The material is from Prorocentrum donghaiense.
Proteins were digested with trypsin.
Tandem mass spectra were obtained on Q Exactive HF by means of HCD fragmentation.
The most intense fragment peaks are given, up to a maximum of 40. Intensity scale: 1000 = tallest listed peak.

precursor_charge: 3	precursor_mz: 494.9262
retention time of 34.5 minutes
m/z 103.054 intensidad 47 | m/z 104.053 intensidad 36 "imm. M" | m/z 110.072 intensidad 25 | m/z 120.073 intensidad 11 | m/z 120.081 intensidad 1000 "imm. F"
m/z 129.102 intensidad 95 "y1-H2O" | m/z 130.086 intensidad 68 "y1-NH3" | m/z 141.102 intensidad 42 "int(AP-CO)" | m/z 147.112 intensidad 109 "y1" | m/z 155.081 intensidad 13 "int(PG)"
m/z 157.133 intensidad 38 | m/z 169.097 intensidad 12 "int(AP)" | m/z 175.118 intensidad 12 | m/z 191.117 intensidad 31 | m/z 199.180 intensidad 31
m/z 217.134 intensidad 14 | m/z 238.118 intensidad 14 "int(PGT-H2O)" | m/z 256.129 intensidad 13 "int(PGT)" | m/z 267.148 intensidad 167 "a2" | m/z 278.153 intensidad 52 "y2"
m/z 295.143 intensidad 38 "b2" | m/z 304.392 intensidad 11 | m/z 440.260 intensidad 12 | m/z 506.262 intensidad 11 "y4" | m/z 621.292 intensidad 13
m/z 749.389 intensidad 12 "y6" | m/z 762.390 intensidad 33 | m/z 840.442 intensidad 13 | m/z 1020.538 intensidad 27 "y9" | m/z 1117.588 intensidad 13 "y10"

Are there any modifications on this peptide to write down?
No, none.

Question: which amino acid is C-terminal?
Lysine (K)

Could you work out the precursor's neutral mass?
1481.757 Da, the result of (m/z minus 1.00728) times 3.

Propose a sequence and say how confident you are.
FFAPGTLKDEVMK
Probability: 0.99

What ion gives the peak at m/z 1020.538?
That peak, m/z 1020.538, is y9: the last 9 residues (GTLKDEVMK), charge 1+.

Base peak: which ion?
Peak m/z 120.081 -> imm. F: the immonium ion of phenylalanine.